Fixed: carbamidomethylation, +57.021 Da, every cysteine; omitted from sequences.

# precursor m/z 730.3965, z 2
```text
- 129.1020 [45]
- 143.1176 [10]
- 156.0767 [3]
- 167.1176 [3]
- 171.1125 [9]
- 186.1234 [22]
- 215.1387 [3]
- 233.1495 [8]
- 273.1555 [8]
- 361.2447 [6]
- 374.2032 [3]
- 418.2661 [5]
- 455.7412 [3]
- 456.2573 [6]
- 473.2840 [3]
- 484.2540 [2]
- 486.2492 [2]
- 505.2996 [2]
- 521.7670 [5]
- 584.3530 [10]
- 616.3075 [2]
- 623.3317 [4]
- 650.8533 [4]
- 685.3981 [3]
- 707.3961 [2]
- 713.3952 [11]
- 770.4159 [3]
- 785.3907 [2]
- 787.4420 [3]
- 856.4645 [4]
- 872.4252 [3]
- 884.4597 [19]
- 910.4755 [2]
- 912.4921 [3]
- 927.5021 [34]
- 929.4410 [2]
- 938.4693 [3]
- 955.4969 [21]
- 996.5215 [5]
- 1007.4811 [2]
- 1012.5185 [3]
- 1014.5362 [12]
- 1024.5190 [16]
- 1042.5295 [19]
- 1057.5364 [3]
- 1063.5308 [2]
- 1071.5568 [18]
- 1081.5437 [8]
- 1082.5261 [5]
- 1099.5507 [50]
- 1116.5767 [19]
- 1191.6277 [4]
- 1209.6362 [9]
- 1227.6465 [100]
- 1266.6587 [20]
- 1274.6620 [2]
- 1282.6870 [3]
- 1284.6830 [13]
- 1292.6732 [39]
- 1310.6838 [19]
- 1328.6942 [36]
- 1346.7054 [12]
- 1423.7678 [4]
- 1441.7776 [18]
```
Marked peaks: a2 143.12 | b2 171.11 | int(GK) 186.12 | y2-H2O 215.14 | y2 233.15 | int(SGK) 273.16 | y3 361.24 | y8²⁺ 374.20 | y4 418.27 | b4 456.26 | y5 505.30 | b10²⁺ 521.77 | b5 584.35 | a6 685.40 | b6 713.40 | b7 770.42 | a8 856.46 | b8 884.46 | a9 927.50 | b9-NH3 938.47 | b9 955.50 | a10 1014.54 | b10-H2O 1024.52 | b10 1042.53 | a11 1071.56 | b11-H2O 1081.54 | b11-NH3 1082.53 | b11 1099.55 | b12-H2O 1209.64 | b12 1227.65 | b13-H2O 1310.68 | b13 1328.69
Suggested sequence: AVERKEGNASGKTL
Confidence: 99%
Modifications: none | Intensity explained: 67% | Taxon: Caenorhabditis elegans | Observed mass: 1458.778 Da

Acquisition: Species sampled: Caenorhabditis elegans. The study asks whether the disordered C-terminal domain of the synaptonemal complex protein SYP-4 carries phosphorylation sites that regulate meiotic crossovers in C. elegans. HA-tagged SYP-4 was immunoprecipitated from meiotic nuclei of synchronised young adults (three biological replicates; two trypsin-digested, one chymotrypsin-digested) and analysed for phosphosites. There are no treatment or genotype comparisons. Conditions of this sample: strain: syp-4::ha(ie29); gfp::cosa-1(meIs8); genotype: HA-tagged SYP-4, GFP-tagged COSA-1; material: meiotic nuclei from germline; time: young adult (48 hours after L1); medium: peptone-enriched nematode growth medium with E. coli OP50; treatment: bait: anti-HA antibody (SYP-4::HA); extract: anti-HA immunoprecipitation, in-gel digestion. The protease here was chymotrypsin.